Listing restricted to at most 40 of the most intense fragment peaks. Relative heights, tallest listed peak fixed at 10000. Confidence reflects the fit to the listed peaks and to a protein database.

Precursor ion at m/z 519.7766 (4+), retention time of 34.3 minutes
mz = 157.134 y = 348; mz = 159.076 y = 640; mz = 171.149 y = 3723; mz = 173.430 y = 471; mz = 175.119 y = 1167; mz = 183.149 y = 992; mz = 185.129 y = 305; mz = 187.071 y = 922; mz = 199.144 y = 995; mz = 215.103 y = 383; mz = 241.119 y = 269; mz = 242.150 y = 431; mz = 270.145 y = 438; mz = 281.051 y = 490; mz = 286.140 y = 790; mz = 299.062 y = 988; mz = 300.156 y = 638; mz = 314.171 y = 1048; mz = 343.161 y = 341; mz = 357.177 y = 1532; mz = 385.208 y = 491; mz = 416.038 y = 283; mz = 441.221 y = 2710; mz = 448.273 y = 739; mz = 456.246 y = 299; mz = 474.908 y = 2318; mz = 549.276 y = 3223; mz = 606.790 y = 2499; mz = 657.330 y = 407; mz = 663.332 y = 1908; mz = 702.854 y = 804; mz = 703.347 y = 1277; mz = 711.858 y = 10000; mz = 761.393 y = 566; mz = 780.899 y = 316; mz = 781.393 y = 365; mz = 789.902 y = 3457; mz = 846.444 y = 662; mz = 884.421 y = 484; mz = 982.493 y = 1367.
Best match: VVDALGVPIDGRGALSDHER - 99%
Modifications: none | Formula: C88H146N28O30 | Intensity explained: 86% | Backbone bonds with an ion: 12 of 19 | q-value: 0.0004 | Protein match: ATP synthase subunit alpha, mitochondrial (ATPA, Q06735) | Protein positions: 109-128 | Organism: Beta vulgaris | Order not shown by the fragments: G11-R12, G13-D17, H18-E19
Identified fragments: y13++ (711.858), a2 (171.149), y15++ (789.902), y10++ (549.276), y3 (441.221), y11++ (606.790), y13+++ (474.908), y12++ (663.332), int(DALG) (357.177), y13-NH3++ (703.347), y1 (175.119), b3 (314.171), b2 (199.144), int(DA) (187.071), y13-H2O++ (702.854), int(VDA) (286.140), y16++ (846.444), int(DA-CO) (159.076), int(DAL) (300.156), y14++ (761.393), b4 (385.208), y8 (884.421), int(ALG) (242.150), int(VD) (215.103), y15-NH3++ (781.393), int(AL-CO) (157.134), y15-H2O++ (780.899), int(AL) (185.129)

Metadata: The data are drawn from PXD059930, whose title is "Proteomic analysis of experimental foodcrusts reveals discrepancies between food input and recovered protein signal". For digestion, trypsin was used. The measurements used Orbitrap Fusion as the mass spectrometer and HCD for fragmentation.